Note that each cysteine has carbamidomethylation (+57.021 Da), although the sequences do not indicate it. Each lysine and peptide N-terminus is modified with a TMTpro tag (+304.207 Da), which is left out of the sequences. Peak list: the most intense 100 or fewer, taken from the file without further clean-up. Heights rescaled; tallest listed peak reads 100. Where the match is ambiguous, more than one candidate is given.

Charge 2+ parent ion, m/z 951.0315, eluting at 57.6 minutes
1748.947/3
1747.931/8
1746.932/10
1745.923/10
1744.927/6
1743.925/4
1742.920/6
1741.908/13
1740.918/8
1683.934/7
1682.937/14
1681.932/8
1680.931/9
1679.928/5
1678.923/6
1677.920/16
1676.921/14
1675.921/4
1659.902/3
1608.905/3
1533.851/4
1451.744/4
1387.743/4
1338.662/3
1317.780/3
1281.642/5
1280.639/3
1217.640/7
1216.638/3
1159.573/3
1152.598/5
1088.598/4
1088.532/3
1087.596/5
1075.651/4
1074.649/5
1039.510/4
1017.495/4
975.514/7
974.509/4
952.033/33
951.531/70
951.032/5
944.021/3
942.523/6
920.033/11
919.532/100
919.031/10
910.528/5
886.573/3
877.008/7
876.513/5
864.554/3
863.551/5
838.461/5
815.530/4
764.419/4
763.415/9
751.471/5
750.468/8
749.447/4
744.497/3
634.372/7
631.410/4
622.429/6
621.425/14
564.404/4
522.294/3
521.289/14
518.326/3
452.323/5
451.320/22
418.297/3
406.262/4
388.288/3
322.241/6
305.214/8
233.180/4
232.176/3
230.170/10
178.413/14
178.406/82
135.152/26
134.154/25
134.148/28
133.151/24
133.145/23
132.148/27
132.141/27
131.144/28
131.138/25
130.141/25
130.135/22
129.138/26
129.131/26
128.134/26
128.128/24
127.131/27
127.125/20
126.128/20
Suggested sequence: TDLEM[Oxidation]QIEGLK
Assignment confidence: 0.99
Modifications: oxidation on M5; Formula: C70[13C]14H143N15[15N]4O27S; Calculated monoisotopic mass: 1900.0473 Da; Bond coverage: 9 of 10; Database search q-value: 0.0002; Residues whose order the peaks leave open: M5-Q6
Assignments: reporter ion = 126.128, reporter ion = 127.125, reporter ion = 127.131, reporter ion = 128.128, reporter ion = 128.134, reporter ion = 129.131, reporter ion = 129.138, reporter ion = 130.135, reporter ion = 130.141, reporter ion = 131.138, reporter ion = 131.144, reporter ion = 132.141, reporter ion = 132.148, reporter ion = 133.145, reporter ion = 133.151, reporter ion = 134.148, reporter ion = 134.154, reporter ion = 135.152, cleaved tag = 305.214, b1 = 406.262, y1 = 451.320, y1 13C = 452.323, b2 = 521.289, b2 13C = 522.294, y2 = 564.404, y3 = 621.425, y3 13C = 622.429, b3 = 634.372, y4 = 750.468, y4 13C = 751.471, b4 = 763.415, b4 13C = 764.419, y5 = 863.551, y5 13C = 864.554, precursor-CH4SO²⁺ = 919.031, precursor-NH3²⁺ = 942.523, precursor²⁺ = 951.032, b6-CH4SO = 974.509, y7-CH4SO = 1074.649, y7-CH4SO 13C = 1075.651, b7-CH4SO = 1087.596, b7-CH4SO 13C = 1088.598, b8-CH4SO = 1216.638, b8 = 1280.639

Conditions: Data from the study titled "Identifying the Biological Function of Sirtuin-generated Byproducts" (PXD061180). This one is from Homo sapiens. Experimental condition: strain: HCT116; material: cell lysate; extract: soluble fraction after 48-58 °C heat gradient; multiplexed treatments: water control, O-acetyl-ADP-ribose, ADP-ribose, nicotinamide, NAD, AMP (1 mM each). Digested with trypsin. Which instrument and fragmentation? Orbitrap Fusion Lumos and HCD.